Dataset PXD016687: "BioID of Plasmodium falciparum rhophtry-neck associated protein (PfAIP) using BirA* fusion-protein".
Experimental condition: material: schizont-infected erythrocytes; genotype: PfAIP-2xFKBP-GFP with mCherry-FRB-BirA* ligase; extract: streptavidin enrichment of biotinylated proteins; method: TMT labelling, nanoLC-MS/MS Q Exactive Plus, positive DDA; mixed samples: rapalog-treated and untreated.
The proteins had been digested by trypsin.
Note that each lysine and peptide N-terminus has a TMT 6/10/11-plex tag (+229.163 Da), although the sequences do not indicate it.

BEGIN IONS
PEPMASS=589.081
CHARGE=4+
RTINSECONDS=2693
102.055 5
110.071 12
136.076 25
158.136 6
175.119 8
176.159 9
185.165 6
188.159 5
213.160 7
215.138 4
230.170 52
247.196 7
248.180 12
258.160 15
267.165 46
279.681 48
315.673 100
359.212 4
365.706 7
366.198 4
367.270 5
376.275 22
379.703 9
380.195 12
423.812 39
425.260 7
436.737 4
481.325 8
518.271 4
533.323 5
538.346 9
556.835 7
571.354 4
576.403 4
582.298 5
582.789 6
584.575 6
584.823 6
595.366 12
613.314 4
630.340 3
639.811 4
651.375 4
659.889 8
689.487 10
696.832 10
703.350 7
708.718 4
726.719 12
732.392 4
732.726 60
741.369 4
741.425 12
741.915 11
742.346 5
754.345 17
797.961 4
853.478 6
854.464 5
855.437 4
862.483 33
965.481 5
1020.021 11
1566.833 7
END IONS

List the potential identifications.
* ERN[Deamidated]EIYENNDLKK - 99%

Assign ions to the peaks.
102.055 = imm. E, 136.076 = imm. Y, 230.170 = whole tag, 258.160 = b2^2+, 315.673 = b3^2+, 359.212 = b1, 367.270 = y2^2+, 376.275 = y1, 380.195 = b4^2+, 423.812 = y3^2+, 436.737 = b5^2+, 481.325 = y4^2+, 518.271 = b6^2+, 538.346 = y5^2+, 582.789 = b7^2+, 584.575 = parent-18^4+, 584.823 = parent-17^4+, 595.366 = y6^2+, 613.314 = b3-17, 630.340 = b3, 639.811 = b8^2+, 651.375 = y7-17^2+, 659.889 = y7^2+, 696.832 = b9^2+, 741.369 = b4-18, 741.425 = y8^2+, 754.345 = b10^2+, 797.961 = y9^2+, 853.478 = y10-18^2+, 855.437 = b5-17, 862.483 = y10^2+

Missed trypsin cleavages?
Yes, 2: after R2 and K12.

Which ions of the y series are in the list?
y1, y2, y3, y4, y5, y6, y7, y8, y9 and y10.

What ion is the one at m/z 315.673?
That peak, m/z 315.673, is b3^2+: the first 3 residues (ERN), charge 2+.